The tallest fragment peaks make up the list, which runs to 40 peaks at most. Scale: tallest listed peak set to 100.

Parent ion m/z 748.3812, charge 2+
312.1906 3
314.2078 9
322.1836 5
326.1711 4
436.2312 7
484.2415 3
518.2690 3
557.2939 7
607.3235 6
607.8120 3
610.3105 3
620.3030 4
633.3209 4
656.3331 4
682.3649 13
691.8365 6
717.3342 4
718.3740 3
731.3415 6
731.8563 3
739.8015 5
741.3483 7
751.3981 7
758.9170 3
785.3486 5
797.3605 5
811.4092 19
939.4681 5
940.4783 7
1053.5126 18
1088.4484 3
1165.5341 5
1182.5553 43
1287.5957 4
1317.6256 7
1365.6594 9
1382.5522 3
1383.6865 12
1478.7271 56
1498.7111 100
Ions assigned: 322.18 -> y2 +FR, 436.23 -> y3 +N, 682.36 -> y5 +FV, 811.41 -> y6 +E, 939.47 -> y7 +Q, 1053.51 -> y8 +N, 1182.56 -> y9 +E, 691.84 -> y10 2+ +K[Lactyl], 314.21 -> b2 +LK[Lactyl], 557.29 -> b4 +EN, 518.27 -> y4-NH3, 1165.53 -> y9-NH3, 797.36 -> b6-NH3
Suggested sequence: LK[Lactyl]ENQEFVNFR, probability 90%
Modified residues: lactylation on K2
Mass error: +0.8 ppm
Cleavages seen: 8 of 10
Organism: Mus musculus
Residues whose order the peaks leave open: F7-V8, F10-R11

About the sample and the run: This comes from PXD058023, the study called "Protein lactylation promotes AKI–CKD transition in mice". Origin (species): Mus musculus. Sample conditions: material: kidney. The proteins had been digested by trypsin. For these measurements the instrument was timsTOF Pro. The software merged each recognised isotope cluster into one peak at charge 1.